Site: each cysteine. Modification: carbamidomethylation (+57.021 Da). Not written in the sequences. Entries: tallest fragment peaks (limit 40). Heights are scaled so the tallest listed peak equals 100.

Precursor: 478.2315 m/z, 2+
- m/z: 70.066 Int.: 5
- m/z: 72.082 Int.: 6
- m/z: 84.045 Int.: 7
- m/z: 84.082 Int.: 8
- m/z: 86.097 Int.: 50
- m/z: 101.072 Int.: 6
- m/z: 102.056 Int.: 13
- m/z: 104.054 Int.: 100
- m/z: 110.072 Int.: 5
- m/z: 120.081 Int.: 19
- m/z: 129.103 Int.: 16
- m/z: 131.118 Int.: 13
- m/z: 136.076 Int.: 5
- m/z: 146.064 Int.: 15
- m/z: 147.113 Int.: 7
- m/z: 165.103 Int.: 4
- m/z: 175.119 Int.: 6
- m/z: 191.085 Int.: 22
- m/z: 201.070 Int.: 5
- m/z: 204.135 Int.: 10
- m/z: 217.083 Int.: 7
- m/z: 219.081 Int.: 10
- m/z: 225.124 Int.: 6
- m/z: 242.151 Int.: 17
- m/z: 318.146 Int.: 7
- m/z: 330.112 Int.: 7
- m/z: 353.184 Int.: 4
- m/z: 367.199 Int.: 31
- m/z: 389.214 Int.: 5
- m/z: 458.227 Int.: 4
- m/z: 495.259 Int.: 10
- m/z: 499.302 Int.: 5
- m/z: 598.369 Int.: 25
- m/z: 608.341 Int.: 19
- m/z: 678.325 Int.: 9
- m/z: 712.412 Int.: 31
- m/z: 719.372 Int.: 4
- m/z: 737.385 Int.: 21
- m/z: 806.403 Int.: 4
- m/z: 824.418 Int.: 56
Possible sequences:
1. MSELQYGK: 0.99
PTMs: none; Chemical formula: C41H66N10O14S; Theoretical neutral mass: 954.4481 Da; Bonds covered: 7 of 7
Peak annotations: Imm-E-H2O (84.045), Imm-K-NH3 (84.082), Imm-L/I (86.097), Imm-Q (101.072), Imm-E (102.056), Imm-M (104.054), y1-H2O (129.103), Imm-Y (136.076), y1 (147.113), a2 (191.085), b2-H2O (201.070), y2 (204.135), internal SE (217.083), b2 (219.081), internal LQ (242.151), b3-H2O (330.112), y3 (367.199), internal SELQ (458.227), y4 (495.259), y5 (608.341), y6-H2O (719.372), y6 (737.385), y7-H2O (806.403), y7 (824.418)

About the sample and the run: Sample source (organism): Enterobacter cloacae. Experimental condition: strain: ATCC 23355; material: cell lysate; extract: streptavidin enrichment of click-labelled proteins. The proteins underwent trypsin digestion. What were the spectra measured on? Q Exactive Plus. These are deconvoluted peaks, so an ion of higher charge, the precursor included, can appear at its 1+ m/z.